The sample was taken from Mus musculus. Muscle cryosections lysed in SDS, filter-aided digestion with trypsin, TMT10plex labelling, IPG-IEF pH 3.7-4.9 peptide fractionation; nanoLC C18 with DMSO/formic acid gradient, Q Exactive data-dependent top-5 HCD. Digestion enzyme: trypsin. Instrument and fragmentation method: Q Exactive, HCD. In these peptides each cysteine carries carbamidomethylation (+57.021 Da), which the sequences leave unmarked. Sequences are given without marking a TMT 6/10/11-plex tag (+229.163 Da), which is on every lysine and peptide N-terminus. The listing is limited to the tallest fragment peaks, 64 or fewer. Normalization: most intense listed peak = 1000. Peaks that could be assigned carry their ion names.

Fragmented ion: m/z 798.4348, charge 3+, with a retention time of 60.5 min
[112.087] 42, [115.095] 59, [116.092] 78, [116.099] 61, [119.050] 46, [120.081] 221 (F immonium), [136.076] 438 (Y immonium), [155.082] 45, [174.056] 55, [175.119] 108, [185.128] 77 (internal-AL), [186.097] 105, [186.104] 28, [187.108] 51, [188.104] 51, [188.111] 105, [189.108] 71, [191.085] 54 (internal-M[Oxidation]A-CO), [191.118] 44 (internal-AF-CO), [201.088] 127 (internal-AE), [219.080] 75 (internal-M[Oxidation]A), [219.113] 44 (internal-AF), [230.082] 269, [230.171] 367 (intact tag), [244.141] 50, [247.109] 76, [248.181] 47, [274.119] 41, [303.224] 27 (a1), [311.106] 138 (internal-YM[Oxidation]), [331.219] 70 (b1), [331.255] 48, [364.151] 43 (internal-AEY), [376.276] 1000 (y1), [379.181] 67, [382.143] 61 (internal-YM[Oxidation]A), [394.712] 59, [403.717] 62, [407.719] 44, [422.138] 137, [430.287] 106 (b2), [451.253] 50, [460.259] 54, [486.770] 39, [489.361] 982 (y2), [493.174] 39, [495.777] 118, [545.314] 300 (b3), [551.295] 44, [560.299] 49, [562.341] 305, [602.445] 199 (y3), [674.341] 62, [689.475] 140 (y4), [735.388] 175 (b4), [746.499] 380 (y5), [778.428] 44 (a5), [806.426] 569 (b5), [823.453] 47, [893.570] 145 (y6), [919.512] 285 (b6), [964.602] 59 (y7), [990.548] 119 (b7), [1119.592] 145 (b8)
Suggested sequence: TVDW[Trp->Kynurenin]ALAEYM[Oxidation]AFGSLLK - high, 90%
Elemental formula: C105[13C]8H175N21[15N]2O31S
Mass error: +3.0 ppm
Explained intensity: 71%
Bond coverage: 15 of 16
Observed mass: 2392.283 Da